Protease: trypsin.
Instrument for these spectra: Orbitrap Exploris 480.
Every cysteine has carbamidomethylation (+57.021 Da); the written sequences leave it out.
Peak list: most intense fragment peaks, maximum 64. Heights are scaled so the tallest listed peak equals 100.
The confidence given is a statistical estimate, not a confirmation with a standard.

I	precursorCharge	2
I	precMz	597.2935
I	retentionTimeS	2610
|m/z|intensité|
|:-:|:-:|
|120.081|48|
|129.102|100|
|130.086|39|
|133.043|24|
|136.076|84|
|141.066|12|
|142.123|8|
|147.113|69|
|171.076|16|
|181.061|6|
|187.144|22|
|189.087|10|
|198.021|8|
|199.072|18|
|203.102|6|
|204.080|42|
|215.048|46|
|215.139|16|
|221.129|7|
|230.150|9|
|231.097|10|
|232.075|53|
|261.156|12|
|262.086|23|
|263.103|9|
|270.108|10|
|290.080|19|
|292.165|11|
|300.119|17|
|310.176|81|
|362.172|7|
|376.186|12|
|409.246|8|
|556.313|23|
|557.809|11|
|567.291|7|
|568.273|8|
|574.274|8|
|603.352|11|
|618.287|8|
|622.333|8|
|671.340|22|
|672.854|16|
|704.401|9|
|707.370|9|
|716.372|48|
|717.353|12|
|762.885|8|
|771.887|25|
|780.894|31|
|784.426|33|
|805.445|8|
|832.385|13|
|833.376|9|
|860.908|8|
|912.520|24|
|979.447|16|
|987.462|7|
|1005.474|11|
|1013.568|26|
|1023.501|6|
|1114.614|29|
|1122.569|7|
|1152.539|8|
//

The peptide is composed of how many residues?
The peptide is 10 residues long.

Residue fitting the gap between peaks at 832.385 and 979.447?
The two peaks differ by 147.062; this matches phenylalanine (F), residue mass 147.068.

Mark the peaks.
imm(F) = 120.08, y1-H2O = 129.10, y1-NH3 = 130.09, y1 = 147.11, a2 = 187.14, b2 = 215.14, y2 = 261.16, y3 = 376.19, y5 = 618.29, y6 = 717.35, y7 = 832.39, y8 = 979.45

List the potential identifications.
LTFDVNQDNK
Match probability: 0.99